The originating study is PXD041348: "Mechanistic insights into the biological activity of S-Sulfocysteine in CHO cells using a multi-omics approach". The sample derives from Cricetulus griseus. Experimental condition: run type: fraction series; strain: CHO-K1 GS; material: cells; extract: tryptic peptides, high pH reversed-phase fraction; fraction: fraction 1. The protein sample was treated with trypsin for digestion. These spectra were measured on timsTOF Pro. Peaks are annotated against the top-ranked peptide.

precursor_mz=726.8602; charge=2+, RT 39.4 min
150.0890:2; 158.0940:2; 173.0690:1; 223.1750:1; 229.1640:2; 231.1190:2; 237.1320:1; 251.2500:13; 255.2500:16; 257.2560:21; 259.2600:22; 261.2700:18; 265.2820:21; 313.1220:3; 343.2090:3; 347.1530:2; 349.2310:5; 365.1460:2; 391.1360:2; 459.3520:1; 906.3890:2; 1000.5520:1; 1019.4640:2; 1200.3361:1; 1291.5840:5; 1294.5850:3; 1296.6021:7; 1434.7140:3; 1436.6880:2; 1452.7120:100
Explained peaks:
906.3890 y9
1019.4640 y10 +L
158.0940 y1-NH3
1452.7120 p
Likeliest peptide: (tmtpro)-ELGGC(cam)SQAGNR
Est. probability: 0.60
Alternative assignments: none
Precursor neutral mass: 1451.706 Da